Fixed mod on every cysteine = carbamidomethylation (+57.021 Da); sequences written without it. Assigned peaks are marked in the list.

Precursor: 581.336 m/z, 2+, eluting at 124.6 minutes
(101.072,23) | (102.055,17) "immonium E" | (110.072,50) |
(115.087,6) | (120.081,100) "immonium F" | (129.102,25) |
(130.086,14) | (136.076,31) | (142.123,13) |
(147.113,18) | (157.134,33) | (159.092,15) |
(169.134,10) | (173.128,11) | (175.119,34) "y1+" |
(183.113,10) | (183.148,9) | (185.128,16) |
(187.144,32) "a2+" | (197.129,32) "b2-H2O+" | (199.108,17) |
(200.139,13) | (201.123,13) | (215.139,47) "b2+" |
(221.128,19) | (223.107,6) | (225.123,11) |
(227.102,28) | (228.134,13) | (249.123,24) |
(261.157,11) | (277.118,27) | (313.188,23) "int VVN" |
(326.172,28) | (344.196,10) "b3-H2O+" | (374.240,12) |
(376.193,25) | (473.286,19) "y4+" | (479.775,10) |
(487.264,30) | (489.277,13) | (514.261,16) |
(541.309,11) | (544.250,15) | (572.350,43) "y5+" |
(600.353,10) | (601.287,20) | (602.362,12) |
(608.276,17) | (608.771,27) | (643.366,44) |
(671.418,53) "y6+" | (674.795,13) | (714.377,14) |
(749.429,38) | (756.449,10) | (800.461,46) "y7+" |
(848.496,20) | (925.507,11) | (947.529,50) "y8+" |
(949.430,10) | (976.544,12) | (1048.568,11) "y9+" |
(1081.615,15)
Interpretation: LTFEVVNLAR (99%)
Modifications: none
Calculated monoisotopic mass: 1160.6554 Da
Backbone bonds with an ion: 7 of 9
From protein: Inositol 1,4,5-trisphosphate-gated calcium channel ITPR1 (ITPR1, Q14643)
Species: Homo sapiens
Order not fixed by the main ion series: N7-A9

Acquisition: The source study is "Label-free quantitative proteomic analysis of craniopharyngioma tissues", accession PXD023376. Species of origin: Homo sapiens. Experimental condition: material: tumor tissue; clinical group: papillary craniopharyngioma. Proteolysis was carried out with trypsin. The fragmentation method was HCD, and the measurements were made on Q Exactive Plus.